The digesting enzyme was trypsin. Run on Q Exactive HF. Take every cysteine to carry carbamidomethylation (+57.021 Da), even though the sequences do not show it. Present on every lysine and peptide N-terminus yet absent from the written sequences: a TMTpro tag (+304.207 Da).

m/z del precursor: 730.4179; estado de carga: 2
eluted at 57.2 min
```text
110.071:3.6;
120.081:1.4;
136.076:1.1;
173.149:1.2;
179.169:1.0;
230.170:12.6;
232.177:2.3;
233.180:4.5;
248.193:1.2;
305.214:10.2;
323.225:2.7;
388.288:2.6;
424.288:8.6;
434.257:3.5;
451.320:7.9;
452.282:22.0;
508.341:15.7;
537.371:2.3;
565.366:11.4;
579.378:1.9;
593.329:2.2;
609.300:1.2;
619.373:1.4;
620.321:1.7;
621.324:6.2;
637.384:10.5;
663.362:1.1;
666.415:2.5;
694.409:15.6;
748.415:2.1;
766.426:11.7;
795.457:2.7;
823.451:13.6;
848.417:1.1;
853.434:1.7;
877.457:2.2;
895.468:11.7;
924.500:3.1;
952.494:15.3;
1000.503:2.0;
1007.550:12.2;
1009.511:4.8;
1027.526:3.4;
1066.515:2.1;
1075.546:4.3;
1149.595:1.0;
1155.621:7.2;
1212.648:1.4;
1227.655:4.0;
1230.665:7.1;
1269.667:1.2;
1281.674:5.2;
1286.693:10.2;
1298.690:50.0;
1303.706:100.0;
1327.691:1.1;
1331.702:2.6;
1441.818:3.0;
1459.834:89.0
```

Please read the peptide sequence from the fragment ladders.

The uncharged mass of the precursor at m/z 730.4179 (2+) is 1458.821 Da.

y series | from C-terminus | start H2O + H+ (19.018):
y1 451.320: +432.302 = K(+304.21)
y2 508.341: +57.021 = G
y3 637.384: +129.043 = E
y4 766.426: +129.042 = E
y5 895.468: +129.042 = E
Subtracting the last y ion from MH+: 564.36 = a gap that could be F + L/I, after taking off the terminal +304.21

b series, read from the N-terminus, starting from a proton (1.007):
b1 452.282: +451.275 = F with the terminal +304.21
b2 565.366: +113.084 = L/I
b3 694.409: +129.043 = E
b4 823.451: +129.042 = E
b5 952.494: +129.043 = E
b6 1009.511: +57.017 = G
Going from the last b ion to the whole peptide (MH+ minus water): 432.31 = K(+304.21)

For the matched peptide, FLEEEGK, the calculated mass is 1458.822 Da. Note that the steps do not separate L from I.

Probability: 0.99
Peak identities:
120.081	imm(F)
305.214	intact tag
424.288	a1
451.320	y1
452.282	b1
508.341	y2
537.371	a2
565.366	b2
619.373	y3-H2O
637.384	y3
666.415	a3
694.409	b3
748.415	y4-H2O
766.426	y4
795.457	a4
823.451	b4
877.457	y5-H2O
895.468	y5
924.500	a5
952.494	b5
1009.511	b6
1459.834	prec